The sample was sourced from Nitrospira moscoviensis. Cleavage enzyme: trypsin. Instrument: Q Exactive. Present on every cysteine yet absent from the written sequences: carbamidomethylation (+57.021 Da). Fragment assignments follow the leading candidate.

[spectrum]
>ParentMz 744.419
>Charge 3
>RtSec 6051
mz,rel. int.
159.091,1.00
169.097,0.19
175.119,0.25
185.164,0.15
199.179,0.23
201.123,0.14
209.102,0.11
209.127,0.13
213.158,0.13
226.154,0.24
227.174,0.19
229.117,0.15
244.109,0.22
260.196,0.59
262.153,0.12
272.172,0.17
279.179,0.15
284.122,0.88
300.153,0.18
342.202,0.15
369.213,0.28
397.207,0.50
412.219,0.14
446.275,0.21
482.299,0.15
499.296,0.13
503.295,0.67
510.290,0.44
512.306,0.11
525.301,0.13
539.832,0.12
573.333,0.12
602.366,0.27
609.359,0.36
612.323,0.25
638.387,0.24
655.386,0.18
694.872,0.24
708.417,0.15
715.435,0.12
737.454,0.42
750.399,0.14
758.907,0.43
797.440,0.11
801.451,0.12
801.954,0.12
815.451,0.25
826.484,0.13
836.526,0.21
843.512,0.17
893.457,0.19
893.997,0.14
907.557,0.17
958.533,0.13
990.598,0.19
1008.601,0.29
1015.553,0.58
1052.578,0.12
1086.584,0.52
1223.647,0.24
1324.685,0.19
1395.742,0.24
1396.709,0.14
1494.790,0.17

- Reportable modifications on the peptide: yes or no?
  No, none.

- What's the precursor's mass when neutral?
  Neutral mass: 2230.235 Da; formula: (m/z − 1.00728) × 3.

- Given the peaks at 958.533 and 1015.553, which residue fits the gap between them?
  The residue mass of glycine (G) is 57.021, which matches the gap of 57.020.

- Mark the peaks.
  immonium W 159.091; internal PA 169.097; internal LV-CO 185.164; internal LL-CO 199.179; internal DL-CO 201.123; internal HA 209.102; b2-NH3+ 209.127; internal LV 213.158; b2+ 226.154; internal LL 227.174; internal DL 229.117; internal GW 244.109; y2+ 260.196; b3-H2O+ 279.179; internal PAD 284.122; internal ADL 300.153; internal DLL 342.202; internal PADL 397.207; b4+ 412.219; y3+ 446.275; y4+ 503.295; internal PADLL 510.290; b5+ 525.301; b11++ 573.333; y5+ 602.366; internal PADLLV 609.359; y11++ 612.323; b6+ 638.387; b14++ 694.872; b7+ 737.454; b15-NH3++ 750.399; b15++ 758.907; y15++ 797.440; b16++ 815.451; y7-NH3+ 826.484; b8+ 836.526; y7+ 843.512; b9+ 907.557; y8+ 958.533; b10-H2O+ 990.598; b10+ 1008.601; y9+ 1015.553; y10+ 1086.584; y11+ 1223.647; y12+ 1324.685; y13+ 1395.742; y14+ 1494.790

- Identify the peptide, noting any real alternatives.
  KPADLLVVATHAGDQLVGWLK [firm]